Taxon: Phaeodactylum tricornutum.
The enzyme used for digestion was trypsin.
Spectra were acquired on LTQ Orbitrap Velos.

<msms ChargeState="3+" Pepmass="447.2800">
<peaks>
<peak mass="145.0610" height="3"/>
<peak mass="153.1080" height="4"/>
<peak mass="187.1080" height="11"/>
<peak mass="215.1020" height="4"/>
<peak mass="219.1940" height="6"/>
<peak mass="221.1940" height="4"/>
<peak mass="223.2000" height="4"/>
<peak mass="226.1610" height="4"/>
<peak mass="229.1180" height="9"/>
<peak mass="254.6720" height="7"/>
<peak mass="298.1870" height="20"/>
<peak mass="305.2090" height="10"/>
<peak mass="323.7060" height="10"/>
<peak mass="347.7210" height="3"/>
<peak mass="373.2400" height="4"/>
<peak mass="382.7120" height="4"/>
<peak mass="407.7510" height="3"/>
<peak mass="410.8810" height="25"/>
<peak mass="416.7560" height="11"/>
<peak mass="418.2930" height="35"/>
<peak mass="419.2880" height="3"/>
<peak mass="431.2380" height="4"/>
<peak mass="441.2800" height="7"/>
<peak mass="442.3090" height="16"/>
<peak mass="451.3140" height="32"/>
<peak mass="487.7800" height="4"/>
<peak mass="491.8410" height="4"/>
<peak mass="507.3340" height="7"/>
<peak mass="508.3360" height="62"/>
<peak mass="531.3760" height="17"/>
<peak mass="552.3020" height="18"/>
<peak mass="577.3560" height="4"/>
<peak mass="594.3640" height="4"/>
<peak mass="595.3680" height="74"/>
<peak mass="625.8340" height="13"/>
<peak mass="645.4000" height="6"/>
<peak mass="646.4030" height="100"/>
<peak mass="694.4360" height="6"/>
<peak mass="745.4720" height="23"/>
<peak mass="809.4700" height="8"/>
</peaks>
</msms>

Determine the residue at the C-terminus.
Lysine (K).

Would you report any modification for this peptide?
Yes. To be listed: an iTRAQ 8-plex tag on the N-terminus and an iTRAQ 8-plex tag on K7.

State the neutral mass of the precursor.
1338.818 Da, calculated as (m/z − 1.00728) × 3.

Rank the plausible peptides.
[iTRAQ8plex]-LVEVSGK[iTRAQ8plex] (very likely, 90%)

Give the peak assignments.
646.4030 = b3 | 595.3680 = y3 | 508.3360 = y2 | 418.2930 = b1 | 451.3140 = y1 | 745.4720 = b4 | 298.1870 = y3++ | 187.1080 = internal VS | 305.2090 = cleaved tag | 229.1180 = internal VE | 441.2800 = prec-H2O+++ | 254.6720 = y2++ | 694.4360 = y4 | 226.1610 = y1++ | 577.3560 = y3-H2O | 145.0610 = internal SG | 347.7210 = y4++

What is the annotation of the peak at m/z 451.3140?
m/z 451.3140 = y1; the last residue (K), charge 1+.

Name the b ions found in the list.
b1, b3 and b4.